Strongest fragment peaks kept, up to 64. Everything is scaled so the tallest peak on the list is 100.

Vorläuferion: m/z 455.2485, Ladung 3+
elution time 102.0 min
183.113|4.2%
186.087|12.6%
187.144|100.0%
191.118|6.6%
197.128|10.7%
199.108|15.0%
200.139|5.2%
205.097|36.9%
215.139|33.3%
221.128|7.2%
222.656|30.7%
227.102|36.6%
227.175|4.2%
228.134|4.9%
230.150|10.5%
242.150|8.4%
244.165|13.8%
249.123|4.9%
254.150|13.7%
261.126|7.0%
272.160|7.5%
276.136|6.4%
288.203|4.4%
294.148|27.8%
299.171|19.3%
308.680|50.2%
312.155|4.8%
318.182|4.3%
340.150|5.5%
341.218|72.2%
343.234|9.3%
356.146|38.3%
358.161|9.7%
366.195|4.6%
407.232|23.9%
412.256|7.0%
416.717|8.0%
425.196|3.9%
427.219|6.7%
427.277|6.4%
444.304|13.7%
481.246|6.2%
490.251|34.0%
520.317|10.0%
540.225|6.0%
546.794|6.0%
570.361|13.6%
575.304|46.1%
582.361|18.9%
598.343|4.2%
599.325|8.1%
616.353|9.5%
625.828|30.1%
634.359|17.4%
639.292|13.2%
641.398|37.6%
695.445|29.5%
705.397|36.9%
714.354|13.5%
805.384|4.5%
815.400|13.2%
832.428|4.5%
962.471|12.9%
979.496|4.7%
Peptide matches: {"LTGIFTDGDLRR": "99%"}
Chemical formula: C59H98N18O19
Error: -1.4 ppm
Explained intensity: 46%
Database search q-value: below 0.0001
Protein: Carbohydrate isomerase, KpsF/GutQ family (CT0270, Q8KFQ2)
Location: 220-231
Observed mass: 1362.724 Da
Identified fragments:
ion	m/z
y3 +LRR	444.304
y3++	222.656
y5 +GD	616.353
y5++	308.680
y6++ +D	366.195
y7 +T	832.428
y7++	416.717
y8 +F	979.496
y8++	490.251
y9++ +I	546.794
y10++ +G	575.304
y11++ +T	625.828
b2 +LT	215.139
b3 +G	272.160
y3-NH3	427.277
y5-H2O	598.343
y5-NH3	599.325
y6-NH3	714.354
y7-NH3	815.400
y8-NH3	962.471
y8-H2O++	481.246
b2-H2O	197.128
b3-H2O	254.150
a2	187.144
a3	244.165
int FT-CO	221.128
int FT	249.123
int GIF	318.182
Further peaks fit a co-eluting peptide: GFANILM[Oxidation]K/2 at m/z 455.25, with b2 205.097, b3 276.136, y2 294.148, y3 407.232, y4 520.317, y5 634.359, y6 705.397

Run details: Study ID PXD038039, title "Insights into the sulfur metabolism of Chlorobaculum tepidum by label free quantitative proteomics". The sample was sourced from Chlorobaculum tepidum TLS. Conditions of this sample: material: whole cell lysate; time: 20 hours post incubation. Protease: trypsin. The technique used to fragment the peptides was HCD.